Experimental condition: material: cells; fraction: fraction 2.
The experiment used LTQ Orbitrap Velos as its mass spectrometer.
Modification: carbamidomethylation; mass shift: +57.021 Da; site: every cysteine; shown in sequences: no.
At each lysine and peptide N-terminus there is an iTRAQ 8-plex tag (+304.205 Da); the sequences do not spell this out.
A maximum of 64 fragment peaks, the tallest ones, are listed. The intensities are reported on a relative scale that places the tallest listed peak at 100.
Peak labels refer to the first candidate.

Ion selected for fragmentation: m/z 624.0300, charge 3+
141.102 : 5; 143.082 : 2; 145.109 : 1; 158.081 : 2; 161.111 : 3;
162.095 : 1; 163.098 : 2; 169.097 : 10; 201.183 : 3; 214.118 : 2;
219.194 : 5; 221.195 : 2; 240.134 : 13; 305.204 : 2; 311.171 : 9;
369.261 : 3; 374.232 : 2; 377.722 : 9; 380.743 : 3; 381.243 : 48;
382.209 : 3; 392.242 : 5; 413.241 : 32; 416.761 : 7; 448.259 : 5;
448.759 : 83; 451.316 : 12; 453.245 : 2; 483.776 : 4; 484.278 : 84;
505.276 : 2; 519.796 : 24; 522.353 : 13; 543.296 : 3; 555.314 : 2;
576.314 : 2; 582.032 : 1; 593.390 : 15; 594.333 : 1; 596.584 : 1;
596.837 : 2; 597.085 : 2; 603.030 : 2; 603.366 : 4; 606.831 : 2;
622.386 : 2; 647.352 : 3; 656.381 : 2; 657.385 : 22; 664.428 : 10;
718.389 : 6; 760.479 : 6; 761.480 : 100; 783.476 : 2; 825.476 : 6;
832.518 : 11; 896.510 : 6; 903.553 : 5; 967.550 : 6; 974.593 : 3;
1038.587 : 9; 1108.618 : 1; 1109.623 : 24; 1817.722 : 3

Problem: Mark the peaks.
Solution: 141.102 -> PA-CO internal; 143.082 -> AA internal; 169.097 -> PA internal; 214.118 -> AAA internal; 240.134 -> APA internal; 311.171 -> APAA internal; 381.243 -> y(5)(2+); 382.209 -> PAAAA internal; 392.242 -> b(1); 416.761 -> y(6)(2+); 451.316 -> y(1); 453.245 -> PAAAAA internal; 505.276 -> PPAPAA internal; 522.353 -> y(2); 593.390 -> y(3); 657.385 -> b(4); 664.428 -> y(4); 761.480 -> y(5); 825.476 -> b(6); 832.518 -> y(6); 896.510 -> b(7); 903.553 -> y(7); 967.550 -> b(8); 974.593 -> y(8); 1038.587 -> b(9); 1109.623 -> b(10)

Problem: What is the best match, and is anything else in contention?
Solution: SPPAPAAAAAPAAAK (high, 90%)